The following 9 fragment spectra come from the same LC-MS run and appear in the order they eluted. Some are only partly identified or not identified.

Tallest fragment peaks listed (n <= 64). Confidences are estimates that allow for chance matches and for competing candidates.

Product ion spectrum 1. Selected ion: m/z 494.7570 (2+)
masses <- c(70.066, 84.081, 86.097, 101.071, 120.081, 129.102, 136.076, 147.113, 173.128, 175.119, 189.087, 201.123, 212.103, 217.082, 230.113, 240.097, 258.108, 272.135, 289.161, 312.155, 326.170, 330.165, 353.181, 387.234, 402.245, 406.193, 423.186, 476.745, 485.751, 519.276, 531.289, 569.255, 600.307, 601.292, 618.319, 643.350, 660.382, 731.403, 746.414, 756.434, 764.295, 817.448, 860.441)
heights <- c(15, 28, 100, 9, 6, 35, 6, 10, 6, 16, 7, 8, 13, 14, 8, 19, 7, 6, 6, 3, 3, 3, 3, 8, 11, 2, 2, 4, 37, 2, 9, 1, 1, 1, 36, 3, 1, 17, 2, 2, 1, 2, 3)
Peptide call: QEISEINR [99%]
Cleavages seen: 7 of 7
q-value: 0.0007
Observed mass: 987.499 Da
Peak annotations:
86.097  immonium L/I
101.071  a1
173.128  internal-IS-CO
175.119  y1
189.087  internal-SE-CO
201.123  internal-IS
217.082  internal-SE
230.113  a2
240.097  b2-H2O
258.108  b2
272.135  y2-NH3
289.161  y2
312.155  internal-EIS-H2O
330.165  internal-EIS
353.181  b3-H2O
402.245  y3
485.751  parent-H2O^2
531.289  y4
569.255  b5-H2O
600.307  y5-H2O
601.292  y5-NH3
618.319  y5
731.403  y6
860.441  y7

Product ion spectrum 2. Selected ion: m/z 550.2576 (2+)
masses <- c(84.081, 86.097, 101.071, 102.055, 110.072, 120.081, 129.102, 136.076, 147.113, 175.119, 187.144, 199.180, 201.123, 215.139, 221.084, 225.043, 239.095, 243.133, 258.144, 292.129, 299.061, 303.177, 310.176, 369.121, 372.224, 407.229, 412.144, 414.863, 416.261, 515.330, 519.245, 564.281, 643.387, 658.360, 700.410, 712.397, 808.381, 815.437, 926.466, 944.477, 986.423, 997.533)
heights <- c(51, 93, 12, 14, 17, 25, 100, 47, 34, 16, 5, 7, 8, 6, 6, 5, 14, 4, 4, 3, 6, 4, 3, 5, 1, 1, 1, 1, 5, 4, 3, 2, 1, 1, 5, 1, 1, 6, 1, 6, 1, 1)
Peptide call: no confident match
Observed mass: 1098.501 Da

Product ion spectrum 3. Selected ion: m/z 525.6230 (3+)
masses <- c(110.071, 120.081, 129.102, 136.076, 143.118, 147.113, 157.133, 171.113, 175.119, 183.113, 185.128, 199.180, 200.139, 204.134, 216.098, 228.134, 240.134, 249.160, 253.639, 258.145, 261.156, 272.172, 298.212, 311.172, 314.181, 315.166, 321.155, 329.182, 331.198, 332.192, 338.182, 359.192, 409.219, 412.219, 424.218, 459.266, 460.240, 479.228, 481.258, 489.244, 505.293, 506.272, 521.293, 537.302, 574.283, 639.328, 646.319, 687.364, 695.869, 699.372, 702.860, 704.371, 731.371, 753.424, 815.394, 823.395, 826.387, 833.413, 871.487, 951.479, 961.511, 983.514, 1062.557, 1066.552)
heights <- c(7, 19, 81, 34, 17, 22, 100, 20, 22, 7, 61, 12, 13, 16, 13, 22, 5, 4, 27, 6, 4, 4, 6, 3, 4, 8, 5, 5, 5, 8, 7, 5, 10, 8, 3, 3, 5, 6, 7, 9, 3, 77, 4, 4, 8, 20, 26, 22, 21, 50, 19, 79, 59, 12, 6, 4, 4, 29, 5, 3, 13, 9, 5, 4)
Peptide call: unidentified
Observed mass: 1573.847 Da

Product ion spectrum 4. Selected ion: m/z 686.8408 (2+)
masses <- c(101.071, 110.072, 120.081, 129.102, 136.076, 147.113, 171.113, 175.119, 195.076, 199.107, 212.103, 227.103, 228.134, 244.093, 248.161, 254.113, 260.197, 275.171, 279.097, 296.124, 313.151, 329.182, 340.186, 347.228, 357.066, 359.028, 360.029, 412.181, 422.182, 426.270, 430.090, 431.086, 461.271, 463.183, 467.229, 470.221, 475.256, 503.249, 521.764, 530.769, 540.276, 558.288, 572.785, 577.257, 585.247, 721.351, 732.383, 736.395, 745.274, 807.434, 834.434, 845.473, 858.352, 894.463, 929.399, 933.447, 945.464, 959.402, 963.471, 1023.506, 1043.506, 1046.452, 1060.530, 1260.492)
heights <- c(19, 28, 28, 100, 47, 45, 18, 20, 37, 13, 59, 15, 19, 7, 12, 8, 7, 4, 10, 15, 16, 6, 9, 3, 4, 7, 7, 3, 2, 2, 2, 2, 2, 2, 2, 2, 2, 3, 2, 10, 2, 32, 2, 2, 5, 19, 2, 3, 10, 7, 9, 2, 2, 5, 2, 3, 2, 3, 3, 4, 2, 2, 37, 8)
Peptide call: no peptide assigned
Observed mass: 1371.667 Da

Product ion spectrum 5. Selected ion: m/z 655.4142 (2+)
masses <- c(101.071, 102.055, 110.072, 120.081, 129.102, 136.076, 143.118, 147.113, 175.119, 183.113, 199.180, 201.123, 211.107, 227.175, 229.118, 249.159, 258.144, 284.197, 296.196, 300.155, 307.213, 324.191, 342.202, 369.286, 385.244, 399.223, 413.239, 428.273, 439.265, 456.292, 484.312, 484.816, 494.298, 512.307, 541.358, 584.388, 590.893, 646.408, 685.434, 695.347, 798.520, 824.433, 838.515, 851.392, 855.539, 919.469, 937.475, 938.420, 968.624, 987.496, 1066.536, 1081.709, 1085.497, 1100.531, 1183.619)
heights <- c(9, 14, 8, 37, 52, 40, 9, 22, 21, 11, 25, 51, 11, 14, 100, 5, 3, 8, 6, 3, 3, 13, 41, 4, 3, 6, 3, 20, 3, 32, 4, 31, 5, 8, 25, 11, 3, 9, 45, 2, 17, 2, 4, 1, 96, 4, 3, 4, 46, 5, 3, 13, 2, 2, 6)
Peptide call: none found
Observed mass: 1308.814 Da

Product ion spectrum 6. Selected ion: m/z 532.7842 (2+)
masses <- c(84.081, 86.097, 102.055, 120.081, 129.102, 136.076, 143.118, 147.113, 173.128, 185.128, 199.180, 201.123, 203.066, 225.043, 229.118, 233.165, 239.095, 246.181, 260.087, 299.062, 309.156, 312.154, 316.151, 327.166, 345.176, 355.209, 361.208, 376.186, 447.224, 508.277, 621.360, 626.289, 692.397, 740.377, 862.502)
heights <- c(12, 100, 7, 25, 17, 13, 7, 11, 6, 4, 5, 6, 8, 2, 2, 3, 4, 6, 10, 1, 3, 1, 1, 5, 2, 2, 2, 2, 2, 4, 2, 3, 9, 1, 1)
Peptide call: no reliable match
Observed mass: 1063.554 Da

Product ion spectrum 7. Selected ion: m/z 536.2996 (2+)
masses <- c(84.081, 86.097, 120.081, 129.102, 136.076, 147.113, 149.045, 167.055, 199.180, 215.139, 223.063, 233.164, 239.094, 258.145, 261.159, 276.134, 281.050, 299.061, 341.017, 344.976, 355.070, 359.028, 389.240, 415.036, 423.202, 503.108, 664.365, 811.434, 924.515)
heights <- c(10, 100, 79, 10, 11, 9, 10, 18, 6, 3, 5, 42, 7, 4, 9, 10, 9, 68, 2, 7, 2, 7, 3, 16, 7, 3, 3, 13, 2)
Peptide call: unknown
Observed mass: 1070.585 Da

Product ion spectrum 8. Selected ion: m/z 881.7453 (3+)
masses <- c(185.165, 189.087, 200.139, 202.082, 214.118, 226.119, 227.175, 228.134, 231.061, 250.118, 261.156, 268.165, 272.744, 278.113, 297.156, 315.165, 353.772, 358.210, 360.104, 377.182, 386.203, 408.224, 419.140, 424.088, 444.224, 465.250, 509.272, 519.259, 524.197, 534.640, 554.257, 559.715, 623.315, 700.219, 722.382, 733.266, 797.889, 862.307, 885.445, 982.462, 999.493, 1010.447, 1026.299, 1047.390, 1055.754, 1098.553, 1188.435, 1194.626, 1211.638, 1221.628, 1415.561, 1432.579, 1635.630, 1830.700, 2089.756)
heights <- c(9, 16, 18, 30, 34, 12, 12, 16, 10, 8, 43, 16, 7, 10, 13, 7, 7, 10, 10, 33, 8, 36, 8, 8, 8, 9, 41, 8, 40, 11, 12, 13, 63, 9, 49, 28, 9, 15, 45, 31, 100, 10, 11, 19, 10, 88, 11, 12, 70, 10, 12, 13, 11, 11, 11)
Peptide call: none found
Observed mass: 2642.214 Da

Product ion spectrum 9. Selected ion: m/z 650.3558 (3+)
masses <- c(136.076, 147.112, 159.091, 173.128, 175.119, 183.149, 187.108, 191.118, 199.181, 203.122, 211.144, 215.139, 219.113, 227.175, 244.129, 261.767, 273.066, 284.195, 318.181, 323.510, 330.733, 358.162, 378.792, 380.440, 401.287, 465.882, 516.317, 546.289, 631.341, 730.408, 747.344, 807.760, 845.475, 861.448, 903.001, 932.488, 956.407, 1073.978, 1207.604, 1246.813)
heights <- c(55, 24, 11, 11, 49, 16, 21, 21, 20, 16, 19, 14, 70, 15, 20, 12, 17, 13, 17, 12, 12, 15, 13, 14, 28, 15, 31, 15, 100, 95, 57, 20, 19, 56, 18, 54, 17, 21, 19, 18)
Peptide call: unidentified
Observed mass: 1948.046 Da

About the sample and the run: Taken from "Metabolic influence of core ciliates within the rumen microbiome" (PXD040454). The sample comes from Capra hircus. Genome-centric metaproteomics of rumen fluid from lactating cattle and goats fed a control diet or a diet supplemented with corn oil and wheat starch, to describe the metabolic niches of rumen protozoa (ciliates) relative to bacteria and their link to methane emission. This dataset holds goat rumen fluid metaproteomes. Enzyme used for proteolysis: trypsin. Acquired on Q Exactive HF.